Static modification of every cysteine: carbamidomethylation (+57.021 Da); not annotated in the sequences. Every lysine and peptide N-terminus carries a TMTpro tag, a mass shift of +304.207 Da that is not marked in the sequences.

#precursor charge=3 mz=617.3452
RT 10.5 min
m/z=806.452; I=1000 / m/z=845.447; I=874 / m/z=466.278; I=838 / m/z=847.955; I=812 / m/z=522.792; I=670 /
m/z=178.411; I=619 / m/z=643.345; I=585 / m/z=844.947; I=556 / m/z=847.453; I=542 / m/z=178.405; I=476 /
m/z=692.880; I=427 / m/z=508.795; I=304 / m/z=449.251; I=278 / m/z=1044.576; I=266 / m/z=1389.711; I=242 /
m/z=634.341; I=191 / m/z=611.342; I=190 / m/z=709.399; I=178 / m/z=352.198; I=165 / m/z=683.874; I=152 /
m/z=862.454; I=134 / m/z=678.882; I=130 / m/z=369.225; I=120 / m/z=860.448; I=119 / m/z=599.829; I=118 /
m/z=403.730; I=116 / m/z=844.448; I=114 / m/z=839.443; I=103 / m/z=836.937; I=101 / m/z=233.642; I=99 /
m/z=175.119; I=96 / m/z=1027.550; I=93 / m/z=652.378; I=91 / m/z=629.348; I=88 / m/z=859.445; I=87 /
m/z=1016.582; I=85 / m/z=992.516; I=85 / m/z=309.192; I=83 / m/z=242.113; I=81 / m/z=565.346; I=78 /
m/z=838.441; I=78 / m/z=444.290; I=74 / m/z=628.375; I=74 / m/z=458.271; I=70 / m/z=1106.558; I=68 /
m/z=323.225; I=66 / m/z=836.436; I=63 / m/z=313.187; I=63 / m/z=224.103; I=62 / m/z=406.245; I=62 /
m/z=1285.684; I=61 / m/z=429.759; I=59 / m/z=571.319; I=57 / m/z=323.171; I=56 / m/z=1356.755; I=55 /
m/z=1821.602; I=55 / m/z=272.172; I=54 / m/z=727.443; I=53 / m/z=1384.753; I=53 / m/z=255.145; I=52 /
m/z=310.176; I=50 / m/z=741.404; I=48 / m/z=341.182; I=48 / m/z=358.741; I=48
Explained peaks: [(175.119, "y1"), (272.172, "y2"), (369.225, "y3"), (466.278, "y4"), (233.642, "y4^2+"), (565.346, "y5"), (652.378, "y6"), (709.399, "y7"), (806.452, "y8"), (403.730, "y8^2+"), (992.516, "y10"), (1106.558, "y11"), (1389.711, "y14"), (429.759, "b5^2+"), (458.271, "b6^2+"), (1044.576, "b7"), (522.792, "b7^2+"), (571.319, "b8^2+"), (599.829, "b9^2+"), (1285.684, "b10"), (643.345, "b10^2+"), (1384.753, "b11"), (692.880, "b11^2+"), (741.404, "b12^2+"), (255.145, "y2-17"), (352.198, "y3-17"), (449.251, "y4-17"), (628.375, "b3-17"), (727.443, "b4-17"), (1027.550, "b7-17"), (634.341, "b10-18^2+"), (683.874, "b11-18^2+"), (1016.582, "a7"), (1356.755, "a11"), (611.342, "parent-18^3+"), (224.103, "internal-PGS-18"), (242.113, "internal-PGS"), (341.182, "internal-PGSV")]
Ranking:
  RPSVNGEPGSVPPPR (prob. 0.99)
Mods: only the fixed ones
Molecular formula: C74[13C]7H133N23[15N]2O24
Calculated mass: 1849.0131 Da
Bonds covered: 12 of 14
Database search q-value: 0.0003
Measured neutral mass: 1849.014 Da

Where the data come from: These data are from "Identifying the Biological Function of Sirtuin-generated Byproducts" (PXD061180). Sample origin: Homo sapiens. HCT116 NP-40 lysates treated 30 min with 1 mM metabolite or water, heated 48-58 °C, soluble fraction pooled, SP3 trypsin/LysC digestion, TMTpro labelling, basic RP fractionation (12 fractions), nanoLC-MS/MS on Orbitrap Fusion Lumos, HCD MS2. Digestion: trypsin. MS2 spectra: HCD, acquired on Orbitrap Fusion Lumos.